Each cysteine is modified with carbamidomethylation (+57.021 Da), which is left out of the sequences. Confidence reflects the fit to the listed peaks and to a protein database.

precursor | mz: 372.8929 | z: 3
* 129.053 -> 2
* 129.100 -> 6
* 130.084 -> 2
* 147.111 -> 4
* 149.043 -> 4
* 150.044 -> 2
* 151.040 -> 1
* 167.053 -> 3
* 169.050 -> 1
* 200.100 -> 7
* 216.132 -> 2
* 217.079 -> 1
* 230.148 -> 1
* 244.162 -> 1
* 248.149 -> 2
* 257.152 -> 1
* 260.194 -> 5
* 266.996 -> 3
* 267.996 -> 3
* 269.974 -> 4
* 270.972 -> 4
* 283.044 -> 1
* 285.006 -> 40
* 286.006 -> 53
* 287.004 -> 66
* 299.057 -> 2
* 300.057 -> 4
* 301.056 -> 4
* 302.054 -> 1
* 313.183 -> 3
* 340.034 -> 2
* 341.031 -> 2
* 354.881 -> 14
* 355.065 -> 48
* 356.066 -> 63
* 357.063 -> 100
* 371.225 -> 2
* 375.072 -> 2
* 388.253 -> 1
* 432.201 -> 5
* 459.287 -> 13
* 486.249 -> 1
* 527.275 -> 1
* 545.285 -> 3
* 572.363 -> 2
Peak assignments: 147.111 (y1), 260.194 (y2), 388.253 (y3), 459.287 (y4), 230.148 (y4^2), 216.132 (b2), 432.201 (b4), 545.285 (b5), 129.100 (y1-H2O), 130.084 (y1-NH3), 371.225 (y3-NH3), 527.275 (b5-H2O)
First choice: SKTDLLAQLK
Confidence: high, 90%
Calculated mass: 1115.6550 Da | Error: +1.7 ppm | Matched intensity: 9% | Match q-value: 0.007

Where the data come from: Sample details: organism: Nicotiana benthamiana. The digest was prepared with trypsin. How were the spectra acquired? On Orbitrap Exploris 480, using HCD.